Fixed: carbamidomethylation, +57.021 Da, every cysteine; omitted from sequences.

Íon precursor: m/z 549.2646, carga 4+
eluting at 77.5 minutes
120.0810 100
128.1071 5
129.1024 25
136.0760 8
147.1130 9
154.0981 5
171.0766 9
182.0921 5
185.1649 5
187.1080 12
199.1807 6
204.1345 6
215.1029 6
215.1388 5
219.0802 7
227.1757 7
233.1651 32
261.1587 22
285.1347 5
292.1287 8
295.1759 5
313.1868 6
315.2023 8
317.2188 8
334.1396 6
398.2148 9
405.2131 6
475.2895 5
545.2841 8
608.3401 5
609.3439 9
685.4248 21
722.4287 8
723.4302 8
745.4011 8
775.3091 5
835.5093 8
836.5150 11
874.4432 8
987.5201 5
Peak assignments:
120.0810,imm. F
129.1024,y1-H2O
147.1130,y1
261.1587,y2
334.1396,FAD internal
398.2148,y3
545.2841,y4
745.4011,y6
775.3091,b7
874.4432,y7
987.5201,y8
Match: SDKEGEEFADVIETVFHNK
Estimated probability: 90%
Close rivals: none close
Molecular formula: C96H144N24O35; Precursor error: +3.1 ppm; Bond coverage: 8 of 18; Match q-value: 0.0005; Protein: Membrane protein, putative (TDE_1505, Q73MK3); Protein positions: 86-104; Protein's organism: Treponema denticola; Order not shown by the fragments: S1-E7, F8-V11, T14-V15

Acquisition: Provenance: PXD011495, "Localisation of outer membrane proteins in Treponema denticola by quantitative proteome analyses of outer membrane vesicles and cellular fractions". The origin of the sample is Treponema denticola ATCC 35405. Experimental condition: strain: ATCC 35405. Digested with trypsin. The instrument in this experiment was Q Exactive; ions were fragmented by HCD.